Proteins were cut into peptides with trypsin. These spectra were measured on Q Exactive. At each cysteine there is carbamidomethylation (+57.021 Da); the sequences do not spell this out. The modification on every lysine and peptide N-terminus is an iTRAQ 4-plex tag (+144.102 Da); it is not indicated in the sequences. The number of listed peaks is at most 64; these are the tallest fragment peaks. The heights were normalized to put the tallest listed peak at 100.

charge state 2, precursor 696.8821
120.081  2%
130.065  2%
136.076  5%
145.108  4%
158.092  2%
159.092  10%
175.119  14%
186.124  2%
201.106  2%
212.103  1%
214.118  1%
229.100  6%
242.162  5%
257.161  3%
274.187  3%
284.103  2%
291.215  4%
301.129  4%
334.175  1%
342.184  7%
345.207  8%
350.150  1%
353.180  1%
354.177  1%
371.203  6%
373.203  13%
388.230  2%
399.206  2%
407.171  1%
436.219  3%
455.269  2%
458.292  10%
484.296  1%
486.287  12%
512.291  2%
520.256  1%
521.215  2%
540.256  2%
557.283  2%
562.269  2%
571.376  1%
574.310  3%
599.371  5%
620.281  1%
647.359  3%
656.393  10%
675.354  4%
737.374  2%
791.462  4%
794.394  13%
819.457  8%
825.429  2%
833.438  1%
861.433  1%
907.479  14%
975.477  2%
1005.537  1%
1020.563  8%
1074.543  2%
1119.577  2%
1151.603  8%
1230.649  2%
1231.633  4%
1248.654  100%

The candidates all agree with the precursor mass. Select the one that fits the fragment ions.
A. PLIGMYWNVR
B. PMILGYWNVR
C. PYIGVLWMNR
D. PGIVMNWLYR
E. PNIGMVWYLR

PMILGYWNVR (B). Ion types: b and y; matched: 11 for A, 17 for B, 3 for C, 3 for D and 3 for E.

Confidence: high, 99%
Assigned peaks: 175.12 -> y1, 274.19 -> y2, 388.23 -> y3, 574.31 -> y4, 737.37 -> y5, 794.39 -> y6, 907.48 -> y7, 1020.56 -> y8, 1151.60 -> y9, 242.16 -> b1, 373.20 -> b2, 486.29 -> b3, 599.37 -> b4, 656.39 -> b5, 819.46 -> b6, 1005.54 -> b7, 1119.58 -> b8, 158.09 -> y1-NH3, 257.16 -> y2-NH3, 371.20 -> y3-NH3, 557.28 -> y4-NH3, 345.21 -> a2, 458.29 -> a3, 571.38 -> a4, 791.46 -> a6, 186.12 -> int. NV-CO, 214.12 -> int. NV, 301.13 -> int. WN, 334.18 -> int. LGY, 350.15 -> int. YW, 407.17 -> int. GYW, 520.26 -> int. LGYW, 521.22 -> int. GYWN, 136.08 -> immonium Y, 159.09 -> immonium W, 145.11 -> tag ion